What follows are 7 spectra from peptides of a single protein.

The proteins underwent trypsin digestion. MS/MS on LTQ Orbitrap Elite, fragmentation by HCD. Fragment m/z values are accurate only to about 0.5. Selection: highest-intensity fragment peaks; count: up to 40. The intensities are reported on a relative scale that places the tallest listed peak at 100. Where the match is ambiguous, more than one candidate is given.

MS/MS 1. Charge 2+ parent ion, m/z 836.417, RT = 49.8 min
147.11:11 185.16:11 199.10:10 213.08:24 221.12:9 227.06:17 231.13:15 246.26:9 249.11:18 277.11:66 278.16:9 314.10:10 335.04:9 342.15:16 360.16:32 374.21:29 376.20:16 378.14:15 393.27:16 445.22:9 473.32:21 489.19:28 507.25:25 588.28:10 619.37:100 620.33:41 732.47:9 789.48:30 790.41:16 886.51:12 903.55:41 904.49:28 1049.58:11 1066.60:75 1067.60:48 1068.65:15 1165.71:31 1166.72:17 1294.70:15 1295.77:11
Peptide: ETFEVYNGLPEFVK
Posterior probability: 0.99
Peaks accounted for: 147.11 y1, 213.08 b2-H2O, 231.13 b2, 246.26 y2, 360.16 b3-H2O, 376.20 y3-NH3, 378.14 b3, 393.27 y3, 489.19 b4-H2O, 507.25 b4, 588.28 b5-H2O, 619.37 y5, 620.33 y5 iso1, 732.47 y6, 789.48 y7, 790.41 y7 iso1, 886.51 y8-NH3, 903.55 y8, 904.49 y8 iso1, 1049.58 y9-NH3, 1066.60 y9, 1067.60 y9 iso1, 1165.71 y10, 1166.72 y10 iso1, 1294.70 y11, 1295.77 y11 iso1

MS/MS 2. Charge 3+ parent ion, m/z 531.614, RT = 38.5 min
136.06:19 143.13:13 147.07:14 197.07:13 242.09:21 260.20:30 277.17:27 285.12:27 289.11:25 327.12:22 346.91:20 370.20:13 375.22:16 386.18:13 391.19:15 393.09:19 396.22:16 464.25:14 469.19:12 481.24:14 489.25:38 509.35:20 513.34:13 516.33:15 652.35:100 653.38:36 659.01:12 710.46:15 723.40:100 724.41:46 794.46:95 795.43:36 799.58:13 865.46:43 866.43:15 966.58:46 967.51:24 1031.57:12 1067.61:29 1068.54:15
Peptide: GALGNITTAAAYNDLK
Posterior probability: 0.99
Peaks accounted for: 136.06 immonium Y, 147.07 y1, 242.09 b3, 260.20 y2, 375.22 y3, 391.19 b9-H2O++, 396.22 b5-NH3, 489.25 y4, 509.35 b6-NH3, 652.35 y5, 653.38 y5 iso1, 723.40 y6, 724.41 y6 iso1, 794.46 y7, 795.43 y7 iso1, 799.58 b9, 865.46 y8, 866.43 y8 iso1, 966.58 y9, 967.51 y9 iso1, 1067.61 y10, 1068.54 y10 iso1

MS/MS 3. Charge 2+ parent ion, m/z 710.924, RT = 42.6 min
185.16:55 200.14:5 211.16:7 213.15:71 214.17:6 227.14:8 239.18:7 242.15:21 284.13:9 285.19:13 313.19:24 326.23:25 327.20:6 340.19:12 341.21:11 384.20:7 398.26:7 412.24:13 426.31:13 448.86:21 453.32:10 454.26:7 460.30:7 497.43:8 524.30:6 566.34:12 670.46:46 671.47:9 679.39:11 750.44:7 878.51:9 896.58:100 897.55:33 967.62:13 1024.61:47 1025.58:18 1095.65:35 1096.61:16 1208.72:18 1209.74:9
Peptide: LVLAGAPEPLEIAK
Posterior probability: 0.99
Peaks accounted for: 185.16 a2, 200.14 y2-H2O, 213.15 b2, 313.19 y3-H2O, 326.23 b3, 426.31 a5, 448.86 y8++, 460.30 y4, 497.43 a6, 670.46 y6, 671.47 y6 iso1, 878.51 y8-H2O, 896.58 y8, 897.55 y8 iso1, 967.62 y9, 1024.61 y10, 1025.58 y10 iso1, 1095.65 y11, 1096.61 y11 iso1, 1208.72 y12, 1209.74 y12 iso1

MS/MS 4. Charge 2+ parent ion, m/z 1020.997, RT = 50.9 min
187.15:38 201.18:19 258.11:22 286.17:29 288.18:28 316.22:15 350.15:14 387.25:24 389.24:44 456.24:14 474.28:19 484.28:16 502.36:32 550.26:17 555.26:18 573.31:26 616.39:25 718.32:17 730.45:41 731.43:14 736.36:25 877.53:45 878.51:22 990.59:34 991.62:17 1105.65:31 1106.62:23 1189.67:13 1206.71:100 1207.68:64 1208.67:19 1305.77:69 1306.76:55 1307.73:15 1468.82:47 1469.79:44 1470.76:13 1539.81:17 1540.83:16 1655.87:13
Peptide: GEVTDAYVTDLFNNLNQK
Posterior probability: 0.99
Peaks accounted for: 187.15 b2, 258.11 a3 or y2-NH3, 286.17 b3, 387.25 b4, 389.24 y3, 474.28 a5, 484.28 b5-H2O, 502.36 y4, 555.26 b6-H2O, 573.31 b6, 616.39 y5, 718.32 b7-H2O, 730.45 y6, 731.43 y6 iso1, 736.36 b7, 877.53 y7, 990.59 y8, 991.62 y8 iso1, 1105.65 y9, 1106.62 y9 iso1, 1189.67 y10-NH3, 1206.71 y10, 1207.68 y10 iso1, 1305.77 y11, 1306.76 y11 iso1, 1468.82 y12, 1469.79 y12 iso1, 1539.81 y13, 1540.83 y13 iso1

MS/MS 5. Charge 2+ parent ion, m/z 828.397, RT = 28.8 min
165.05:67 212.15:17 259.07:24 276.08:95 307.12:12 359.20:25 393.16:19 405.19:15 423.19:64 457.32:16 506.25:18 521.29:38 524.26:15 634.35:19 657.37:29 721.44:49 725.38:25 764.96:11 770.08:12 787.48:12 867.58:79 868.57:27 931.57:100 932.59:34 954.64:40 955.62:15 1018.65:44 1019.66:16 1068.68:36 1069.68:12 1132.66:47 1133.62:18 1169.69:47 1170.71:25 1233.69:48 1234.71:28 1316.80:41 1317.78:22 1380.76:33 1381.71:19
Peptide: M[Oxidation]QFTNSPISIQAM[Oxidation]R
Posterior probability: 0.99
Peaks accounted for: 259.07 b2-NH3, 276.08 b2, 393.16 y3, 405.19 b3-H2O, 423.19 b3, 457.32 y8-H2O++, 506.25 b4-H2O, 521.29 y4, 524.26 b4, 634.35 y5, 721.44 y6, 725.38 b6, 931.57 y8, 932.59 y8 iso1, 1018.65 y9, 1019.66 y9 iso1, 1132.66 y10, 1133.62 y10 iso1, 1233.69 y11, 1234.71 y11 iso1, 1380.76 y12, 1381.71 y12 iso1

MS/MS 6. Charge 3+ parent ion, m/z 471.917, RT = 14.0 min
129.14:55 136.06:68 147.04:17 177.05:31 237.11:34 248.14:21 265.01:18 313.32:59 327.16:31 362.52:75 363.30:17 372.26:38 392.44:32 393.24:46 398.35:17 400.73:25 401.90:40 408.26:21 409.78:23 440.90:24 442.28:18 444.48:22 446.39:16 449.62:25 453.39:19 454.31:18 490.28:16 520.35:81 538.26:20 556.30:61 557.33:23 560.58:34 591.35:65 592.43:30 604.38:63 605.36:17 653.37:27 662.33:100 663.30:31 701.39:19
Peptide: TYKYPVAAGTNTK
Posterior probability: 0.99
Peaks accounted for: 129.14 y1-H2O, 136.06 immonium Y, 147.04 y1, 237.11 a2, 248.14 y2, 265.01 b2, 327.16 b5++, 393.24 b3, 520.35 y5, 538.26 b4-H2O, 556.30 b4, 557.33 b4 iso1, 591.35 y6, 592.43 y6 iso1, 653.37 b5, 662.33 y7, 663.30 y7 iso1

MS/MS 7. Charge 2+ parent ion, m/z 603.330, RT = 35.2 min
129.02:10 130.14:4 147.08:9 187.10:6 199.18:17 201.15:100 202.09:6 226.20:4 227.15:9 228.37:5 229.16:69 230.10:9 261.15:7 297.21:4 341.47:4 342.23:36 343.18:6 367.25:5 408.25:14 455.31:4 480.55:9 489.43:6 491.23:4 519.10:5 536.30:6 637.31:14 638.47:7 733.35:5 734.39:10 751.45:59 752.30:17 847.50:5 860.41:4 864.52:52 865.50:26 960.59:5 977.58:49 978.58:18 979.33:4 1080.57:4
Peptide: DILLNTQFNK
Posterior probability: 0.99
Peaks accounted for: 129.02 y1-H2O, 147.08 y1, 201.15 a2, 229.16 b2, 261.15 y2, 342.23 b3, 367.25 y6-H2O++, 408.25 y3, 455.31 b4, 480.55 y8-H2O++, 489.43 y8++, 536.30 y4, 637.31 y5, 638.47 y5 iso1, 733.35 y6-H2O, 734.39 y6-NH3, 751.45 y6, 752.30 y6 iso1, 847.50 y7-NH3, 864.52 y7, 865.50 y7 iso1, 960.59 y8-NH3, 977.58 y8, 978.58 y8 iso1

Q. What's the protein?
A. Peptidase M16 domain protein (Ccel_2447, B8I611, Ruminiclostridium cellulolyticum).

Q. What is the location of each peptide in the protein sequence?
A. GALGNITTAAAYNDLK (203-218), TYKYPVAAGTNTK (305-317), DILLNTQFNK (677-686), MQFTNSPISIQAMR (703-716), ETFEVYNGLPEFVK (890-903), LVLAGAPEPLEIAK (1022-1035), GEVTDAYVTDLFNNLNQK (1116-1133).

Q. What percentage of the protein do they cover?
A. They cover 99 of 1137 residues (9%).